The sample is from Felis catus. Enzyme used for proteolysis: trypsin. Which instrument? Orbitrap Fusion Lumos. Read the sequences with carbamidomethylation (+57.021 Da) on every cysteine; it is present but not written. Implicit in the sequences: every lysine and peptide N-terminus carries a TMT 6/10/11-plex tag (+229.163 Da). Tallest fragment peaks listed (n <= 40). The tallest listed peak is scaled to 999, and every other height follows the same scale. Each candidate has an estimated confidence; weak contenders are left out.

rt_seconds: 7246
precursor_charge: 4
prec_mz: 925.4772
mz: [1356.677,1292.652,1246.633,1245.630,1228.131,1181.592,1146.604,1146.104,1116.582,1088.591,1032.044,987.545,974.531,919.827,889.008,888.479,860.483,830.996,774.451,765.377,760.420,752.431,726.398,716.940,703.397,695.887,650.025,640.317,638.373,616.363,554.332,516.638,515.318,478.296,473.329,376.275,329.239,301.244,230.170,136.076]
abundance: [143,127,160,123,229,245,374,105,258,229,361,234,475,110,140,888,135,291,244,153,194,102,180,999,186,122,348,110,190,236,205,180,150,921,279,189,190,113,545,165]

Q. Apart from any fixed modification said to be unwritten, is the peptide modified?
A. Yes. Mods: deamidation on N18.

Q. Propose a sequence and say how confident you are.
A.
1) VWTSGQVEEYDLDGDDIN[Deamidated]SRVEMKPK (98%)

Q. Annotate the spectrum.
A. 376.275: y1; 473.329: y2; 716.940: y8^2; 478.296: y8^3; 774.451: y9^2; 516.638: y9^3; 830.996: y10^2; 554.332: y10^3; 974.531: y13^2; 650.025: y13^3; 1032.044: y14^2; 1088.591: y15^2; 1146.104: y16^2; 1356.677: y19^2; 329.239: b1; 515.318: b2; 616.363: b3; 703.397: b4; 760.420: b5; 888.479: b6; 987.545: b7; 1116.582: b8; 1245.630: b9; 301.244: a1; 860.483: a6; 136.076: immonium Y; 230.170: tag ion; 1246.633: b9 isotope

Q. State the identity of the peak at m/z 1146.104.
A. At m/z 1146.104: y16^2, corresponding to the last 16 residues (DLDGDDINSRVEMKPK), charge 2+.

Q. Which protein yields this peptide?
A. Aquaporin-1 (AQP1, A0ABI7XLC5), residues 269 to 294.

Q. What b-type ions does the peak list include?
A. b1, b2, b3, b4, b5, b6, b7, b8 and b9.